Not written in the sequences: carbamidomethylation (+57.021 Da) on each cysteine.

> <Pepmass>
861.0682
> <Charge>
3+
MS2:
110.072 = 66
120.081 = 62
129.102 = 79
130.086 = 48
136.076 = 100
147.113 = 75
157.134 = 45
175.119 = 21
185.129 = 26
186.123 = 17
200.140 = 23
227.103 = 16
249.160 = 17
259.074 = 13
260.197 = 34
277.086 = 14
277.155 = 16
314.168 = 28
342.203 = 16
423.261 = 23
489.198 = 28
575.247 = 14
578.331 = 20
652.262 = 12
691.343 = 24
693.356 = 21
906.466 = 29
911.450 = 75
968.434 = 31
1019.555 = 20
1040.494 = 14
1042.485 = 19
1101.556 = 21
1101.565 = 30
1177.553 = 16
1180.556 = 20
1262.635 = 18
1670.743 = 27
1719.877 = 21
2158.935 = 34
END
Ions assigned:
m/z 110.07: Imm-H
m/z 120.08: Imm-F
m/z 129.10: y1-18
m/z 130.09: y1-17
m/z 136.08: Imm-Y
m/z 147.11: y1
m/z 186.12: b2
m/z 227.10: int. EP
m/z 249.16: int. YL-28
m/z 260.20: y2
m/z 277.16: int. YL
m/z 423.26: y3
m/z 489.20: int. PEFD
m/z 575.25: b5-17
m/z 652.26: int. PEFDY
m/z 691.34: b6
m/z 911.45: y7
m/z 1040.49: y8
m/z 1042.49: b9
m/z 1177.55: y9
m/z 1670.74: b14
m/z 2158.94: b18
Likeliest peptide: KGEYNVYSTFQSHEPEFDYLK
Assignment confidence: 0.90
PTMs: none; Chemical formula: C119H165N27O38; Precursor mass error: +0.7 ppm; Matched intensity: 66%; Backbone bonds with an ion: 9 of 20; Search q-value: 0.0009; Order taken from the database: K1-G2, E3-V6, Y7-T9, F10-S12, P15-D18

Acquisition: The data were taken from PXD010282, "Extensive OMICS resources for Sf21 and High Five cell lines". Species in the dataset: Spodoptera frugiperda and Trichoplusia ni. Experimental condition: strain: Sf21; material: cells; extract: tryptic peptides, high pH reversed-phase prefractionated; method: MaxQuant Andromeda peak list, HCD FTMS. Digestion was done with trypsin. Fragment m/z values are singly charged equivalents where a charge could be assigned, and as recorded otherwise.